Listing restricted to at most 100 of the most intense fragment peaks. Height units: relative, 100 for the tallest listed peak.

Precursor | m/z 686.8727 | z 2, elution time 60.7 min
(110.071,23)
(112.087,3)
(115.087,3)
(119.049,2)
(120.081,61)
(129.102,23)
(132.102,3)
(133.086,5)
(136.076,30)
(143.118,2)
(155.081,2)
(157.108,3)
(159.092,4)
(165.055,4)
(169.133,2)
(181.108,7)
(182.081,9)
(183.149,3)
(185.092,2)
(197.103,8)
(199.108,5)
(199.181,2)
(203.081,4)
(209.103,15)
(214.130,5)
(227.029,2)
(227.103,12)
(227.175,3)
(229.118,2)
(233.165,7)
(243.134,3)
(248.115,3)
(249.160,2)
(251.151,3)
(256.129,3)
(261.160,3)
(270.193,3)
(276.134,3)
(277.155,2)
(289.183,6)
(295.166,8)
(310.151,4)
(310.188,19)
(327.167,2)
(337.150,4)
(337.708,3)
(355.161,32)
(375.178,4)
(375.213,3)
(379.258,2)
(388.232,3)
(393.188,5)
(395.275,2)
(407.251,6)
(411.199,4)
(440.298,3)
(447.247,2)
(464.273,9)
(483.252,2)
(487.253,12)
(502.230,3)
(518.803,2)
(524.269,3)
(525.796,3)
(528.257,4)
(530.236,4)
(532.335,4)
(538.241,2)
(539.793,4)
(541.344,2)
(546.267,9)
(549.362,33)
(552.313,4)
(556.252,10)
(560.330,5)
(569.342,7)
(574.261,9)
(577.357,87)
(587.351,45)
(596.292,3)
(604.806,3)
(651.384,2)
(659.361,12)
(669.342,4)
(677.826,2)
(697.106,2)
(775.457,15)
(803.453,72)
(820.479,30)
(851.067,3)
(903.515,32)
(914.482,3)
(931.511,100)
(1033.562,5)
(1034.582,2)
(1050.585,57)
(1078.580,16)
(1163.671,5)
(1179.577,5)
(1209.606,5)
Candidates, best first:
1. RLHGLPEQFLY | very high
Chemical formula: C65H97N17O16
Monoisotopic mass: 1371.7299 Da
Error: +0.7 ppm
Intensity explained: 64%
Backbone bonds with an ion: 9 of 10
Source protein: DNA topoisomerase 2-beta (TOP2B, Q02880)
Residues the ladder does not order: R1-L2
Ion assignments: b8 (931.51); b5 (577.36); b7 (803.45); imm F (120.08); a9 (1050.59); a5 (549.36); internal-PEQ (355.16); a8 (903.52); imm Y (136.08); imm H (110.07); b9 (1078.58); a7 (775.46); internal-PE (227.10); y1 (182.08); b4 (464.27); y2 (295.17); internal-FL-28 (233.17); b5^2+ (289.18); b3 (407.25); internal-PE-28 (199.11); b5-17 (560.33); b9^2+ (539.79); internal-PEQ-18 (337.15); internal-PEQF (502.23); internal-QF (276.13); imm R-17 (112.09); b6^2+ (337.71); b8-17 (914.48); internal-FL (261.16); b2 (270.19); internal-LH (251.15); b4-17 (447.25); y2-18 (277.16); a3 (379.26)

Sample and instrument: The sample was prepared from Homo sapiens. Protease: none. The instrument used was orbitrap.